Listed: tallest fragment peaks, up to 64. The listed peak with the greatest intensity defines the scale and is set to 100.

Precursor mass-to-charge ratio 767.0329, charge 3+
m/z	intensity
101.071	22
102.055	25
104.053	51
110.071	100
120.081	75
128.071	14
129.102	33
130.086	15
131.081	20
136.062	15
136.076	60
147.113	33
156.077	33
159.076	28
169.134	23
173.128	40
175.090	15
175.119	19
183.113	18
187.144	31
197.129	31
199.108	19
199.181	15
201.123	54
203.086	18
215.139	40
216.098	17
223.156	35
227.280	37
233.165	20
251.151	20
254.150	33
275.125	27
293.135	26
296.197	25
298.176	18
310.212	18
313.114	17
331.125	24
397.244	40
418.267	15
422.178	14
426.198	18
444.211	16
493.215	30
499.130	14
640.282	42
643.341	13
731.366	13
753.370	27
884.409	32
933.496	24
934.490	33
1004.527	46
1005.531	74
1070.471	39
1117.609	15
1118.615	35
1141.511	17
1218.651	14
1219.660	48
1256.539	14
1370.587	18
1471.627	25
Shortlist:
- ASLDGGTLLTNDAGEMLFAEHH (prob. 0.90)
Modified residues: none
Precursor mass error: +7.9 ppm
Matched intensity: 42%
Peptide ends: one end was not made by the enzyme
Order not shown by the fragments: A1-S2, L3-G5, G6-L9, G14-E15
Labelled peaks: imm(E) 102.055; imm(M) 104.053; imm(H) 110.071; imm(F) 120.081; a2 131.081; y1 156.077; b2 159.076; int(GGT) 216.098; b3-H2O 254.150; y2-H2O 275.125; y2 293.135; int(TND-H2O) 313.114; int(TND) 331.125; y3 422.178; b5-H2O 426.198; b5 444.211; y4 493.215; y5 640.282; y6 753.370; y7 884.409; y9 1070.471; y10 1141.511; y11 1256.539; y12 1370.587; y13 1471.627

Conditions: The digesting enzyme was trypsin. Fragmented by HCD.